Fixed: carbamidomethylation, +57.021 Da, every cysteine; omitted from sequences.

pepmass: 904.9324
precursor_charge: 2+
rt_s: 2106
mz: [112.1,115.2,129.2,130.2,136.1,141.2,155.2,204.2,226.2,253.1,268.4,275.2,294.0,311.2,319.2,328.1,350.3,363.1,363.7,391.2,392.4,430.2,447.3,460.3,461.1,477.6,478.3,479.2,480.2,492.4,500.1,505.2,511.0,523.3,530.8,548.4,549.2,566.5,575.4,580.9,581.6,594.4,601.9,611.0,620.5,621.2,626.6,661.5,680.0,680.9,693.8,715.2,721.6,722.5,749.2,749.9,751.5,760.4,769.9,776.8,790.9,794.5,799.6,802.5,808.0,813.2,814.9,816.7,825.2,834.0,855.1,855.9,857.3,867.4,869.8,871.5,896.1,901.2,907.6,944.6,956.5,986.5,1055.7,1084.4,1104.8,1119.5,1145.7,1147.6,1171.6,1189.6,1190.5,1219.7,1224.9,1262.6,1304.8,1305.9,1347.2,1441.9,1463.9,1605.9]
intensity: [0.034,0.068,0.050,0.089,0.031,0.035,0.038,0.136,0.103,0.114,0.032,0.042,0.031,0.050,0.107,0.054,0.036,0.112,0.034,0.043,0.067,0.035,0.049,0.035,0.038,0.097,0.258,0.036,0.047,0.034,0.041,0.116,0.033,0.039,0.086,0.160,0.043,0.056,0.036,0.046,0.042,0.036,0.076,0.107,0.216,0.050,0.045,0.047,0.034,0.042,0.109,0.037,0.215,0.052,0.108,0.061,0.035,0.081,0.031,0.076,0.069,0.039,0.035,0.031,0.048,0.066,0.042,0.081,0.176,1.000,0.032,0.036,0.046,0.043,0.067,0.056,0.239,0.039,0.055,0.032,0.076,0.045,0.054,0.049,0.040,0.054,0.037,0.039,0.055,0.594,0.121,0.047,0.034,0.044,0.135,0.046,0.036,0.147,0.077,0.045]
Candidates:
* AAPQHDPSGTWLTQDGK	0.99
PTMs: none; Chemical formula: C78H117N23O27; Monoisotopic mass: 1807.8489 Da; Backbone bonds with an ion: 9 of 16; Order not fixed by the main ion series: P3-Q4, P7-W11, G16-K17
Peak identities: a2 at 115.2 | y1-H2O at 129.2 | y1-NH3 at 130.2 | y2 at 204.2 | y3 at 319.2 | b4-H2O at 350.3 | y4-NH3 at 430.2 | y4 at 447.3 | b5 at 505.2 | y5 at 548.4 | y5 isotope at 549.2 | b6 at 620.5 | y6 at 661.5 | y13++ at 721.6 | y15-H2O++ at 825.2 | y15++ at 834.0 | precursor-H2O++ at 896.1 | b10-H2O at 944.6 | y11-H2O at 1171.6 | y11 at 1189.6 | y11 isotope at 1190.5 | y12 at 1304.8 | y12 isotope at 1305.9 | y13 at 1441.9 | b15 at 1605.9

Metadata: The biological source of the sample is Methylorubrum extorquens PA1. Sample details: strain: PA1; material: bacterial cells. Peptides were produced with trypsin as the protease. Data were collected with HCD fragmentation on Orbitrap Fusion. Expect fragment mass errors of up to 0.5 m/z.